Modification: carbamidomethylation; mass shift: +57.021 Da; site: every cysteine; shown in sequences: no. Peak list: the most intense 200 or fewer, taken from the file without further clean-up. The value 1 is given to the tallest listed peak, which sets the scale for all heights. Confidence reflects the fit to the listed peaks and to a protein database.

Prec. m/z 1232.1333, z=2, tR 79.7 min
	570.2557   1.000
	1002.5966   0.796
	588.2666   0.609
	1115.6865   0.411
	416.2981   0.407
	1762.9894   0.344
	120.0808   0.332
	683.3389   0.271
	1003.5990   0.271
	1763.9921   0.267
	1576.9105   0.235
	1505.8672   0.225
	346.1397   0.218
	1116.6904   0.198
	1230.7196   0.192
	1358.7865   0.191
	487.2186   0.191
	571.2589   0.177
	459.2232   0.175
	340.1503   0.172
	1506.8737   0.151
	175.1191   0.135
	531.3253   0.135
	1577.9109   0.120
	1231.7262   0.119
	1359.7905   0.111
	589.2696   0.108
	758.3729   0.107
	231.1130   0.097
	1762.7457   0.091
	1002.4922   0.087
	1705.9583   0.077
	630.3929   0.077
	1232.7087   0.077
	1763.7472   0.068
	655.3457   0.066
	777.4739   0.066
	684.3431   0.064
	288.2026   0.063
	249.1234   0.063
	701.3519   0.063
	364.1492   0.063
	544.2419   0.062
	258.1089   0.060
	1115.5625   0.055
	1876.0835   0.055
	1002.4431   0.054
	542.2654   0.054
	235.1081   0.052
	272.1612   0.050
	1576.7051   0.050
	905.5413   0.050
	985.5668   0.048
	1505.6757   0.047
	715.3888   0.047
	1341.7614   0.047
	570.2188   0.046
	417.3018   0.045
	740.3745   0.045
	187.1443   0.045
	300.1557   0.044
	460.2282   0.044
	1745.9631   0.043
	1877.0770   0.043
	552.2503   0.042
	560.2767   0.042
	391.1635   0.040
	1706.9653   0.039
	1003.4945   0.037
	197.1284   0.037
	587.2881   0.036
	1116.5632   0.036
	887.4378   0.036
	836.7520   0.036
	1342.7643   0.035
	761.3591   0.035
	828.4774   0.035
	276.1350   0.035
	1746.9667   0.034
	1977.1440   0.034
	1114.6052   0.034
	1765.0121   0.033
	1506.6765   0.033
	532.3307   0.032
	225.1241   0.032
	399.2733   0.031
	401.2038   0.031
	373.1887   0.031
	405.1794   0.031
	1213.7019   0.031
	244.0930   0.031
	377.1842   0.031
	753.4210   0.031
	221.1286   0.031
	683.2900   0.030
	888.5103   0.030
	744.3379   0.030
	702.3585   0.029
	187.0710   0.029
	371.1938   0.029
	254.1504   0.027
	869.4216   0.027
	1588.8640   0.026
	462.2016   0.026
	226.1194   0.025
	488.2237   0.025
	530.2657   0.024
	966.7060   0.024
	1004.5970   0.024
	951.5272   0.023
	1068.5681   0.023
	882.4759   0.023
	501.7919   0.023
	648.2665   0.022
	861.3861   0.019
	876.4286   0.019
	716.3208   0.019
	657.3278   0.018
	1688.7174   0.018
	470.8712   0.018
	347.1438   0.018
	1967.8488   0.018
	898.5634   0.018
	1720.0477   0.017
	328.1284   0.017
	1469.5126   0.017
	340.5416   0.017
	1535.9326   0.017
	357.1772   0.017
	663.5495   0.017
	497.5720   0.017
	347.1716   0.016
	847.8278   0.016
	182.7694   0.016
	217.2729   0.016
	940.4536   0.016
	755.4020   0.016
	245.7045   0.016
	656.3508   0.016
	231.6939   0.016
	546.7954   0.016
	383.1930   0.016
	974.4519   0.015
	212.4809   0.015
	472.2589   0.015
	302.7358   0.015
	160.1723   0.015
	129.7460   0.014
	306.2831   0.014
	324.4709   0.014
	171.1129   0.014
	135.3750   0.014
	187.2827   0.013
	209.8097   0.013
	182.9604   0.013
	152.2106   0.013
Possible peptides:
- (pyro)-QLDFTIGEAFQDLPQFVDKIR - firm
Modifications: cyclisation to pyroglutamate on the N-terminus | Elemental formula: C114H171N27O34 | Theoretical neutral mass: 2462.2482 Da | Matched intensity: 45%
Fragment annotation: y1 at 175.12; y2 at 288.20; y3 at 416.30; y4 at 531.33; y5 at 630.39; b2 at 225.12; b3 at 340.15; b4 at 487.22; b5 at 588.27; b6 at 701.35; b7 at 758.37; y3-NH3 at 399.27; b5-H2O at 570.26; b6-H2O at 683.34; a2 at 197.13; a4 at 459.22; IG internal at 171.11; GE internal at 187.07; FT-CO internal at 221.13; PQ internal at 226.12; FT-H2O internal at 231.11; QD internal at 244.09; FT internal at 249.12; TIG-H2O internal at 254.15; GEA internal at 258.11; TIG internal at 272.16; FQ internal at 276.14; IGE internal at 300.16; DFT-H2O internal at 346.14; AFQ internal at 347.17; QDL internal at 357.18; DFT internal at 364.15; IGEA internal at 371.19; PQF internal at 373.19; FQD internal at 391.16; TIGE internal at 401.20; GEAF internal at 405.18; AFQD internal at 462.20; PQFV internal at 472.26; immonium F at 120.08; DFT-H2O internal 13C at 347.14; y3 13C at 417.30; a4 13C at 460.23; b4 13C at 488.22; y4 13C at 532.33; b5-H2O 13C at 571.26; b5 13C at 589.27; b6-H2O 13C at 684.34; b6 13C at 702.36

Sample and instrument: Species: Homo sapiens. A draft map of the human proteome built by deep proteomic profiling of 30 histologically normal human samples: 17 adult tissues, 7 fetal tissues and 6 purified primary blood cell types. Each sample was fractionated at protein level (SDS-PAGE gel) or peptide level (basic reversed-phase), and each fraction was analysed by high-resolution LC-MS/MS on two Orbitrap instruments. Recorded for this sample: clinical group: histologically normal; time: fetal; material: gut; extract: basic reversed-phase peptide fractionation; method: basic reversed-phase fractionation, LTQ Orbitrap Elite; fraction: 02. Proteolytic enzyme: trypsin. For these spectra the fragmentation method was HCD.